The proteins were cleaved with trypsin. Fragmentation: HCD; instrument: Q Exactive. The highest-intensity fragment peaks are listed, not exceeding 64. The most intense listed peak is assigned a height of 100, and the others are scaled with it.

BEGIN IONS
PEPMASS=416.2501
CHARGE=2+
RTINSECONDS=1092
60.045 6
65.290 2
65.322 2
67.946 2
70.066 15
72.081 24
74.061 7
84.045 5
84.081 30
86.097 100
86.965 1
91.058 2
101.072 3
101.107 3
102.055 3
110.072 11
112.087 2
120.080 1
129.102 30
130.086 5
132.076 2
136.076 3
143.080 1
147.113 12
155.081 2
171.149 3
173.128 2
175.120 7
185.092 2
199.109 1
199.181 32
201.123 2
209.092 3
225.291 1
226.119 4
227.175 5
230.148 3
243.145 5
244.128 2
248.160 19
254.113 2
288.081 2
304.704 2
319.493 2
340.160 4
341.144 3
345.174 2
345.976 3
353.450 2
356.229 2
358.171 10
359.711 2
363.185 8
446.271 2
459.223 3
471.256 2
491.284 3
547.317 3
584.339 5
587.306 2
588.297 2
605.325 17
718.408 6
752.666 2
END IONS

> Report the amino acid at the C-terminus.
K, lysine.

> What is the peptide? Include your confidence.
  LINKDTK | 0.99

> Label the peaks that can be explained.
147.113 → y(1)
248.160 → y(2)
363.185 → y(3)
491.284 → y(4)
605.325 → y(5)
718.408 → y(6)
359.711 → y(6)^2
227.175 → b(2)
584.339 → b(5)
129.102 → y(1)-H2O
130.086 → y(1)-NH3
230.148 → y(2)-H2O
345.174 → y(3)-H2O
588.297 → y(5)-NH3
199.181 → a(2)
243.145 → int(NK)
244.128 → int(KD)
356.229 → int(INK)
358.171 → int(NKD)
471.256 → int(INKD)
74.061 → immonium T
84.081 → immonium K-NH3
86.097 → immonium L/I
101.107 → immonium K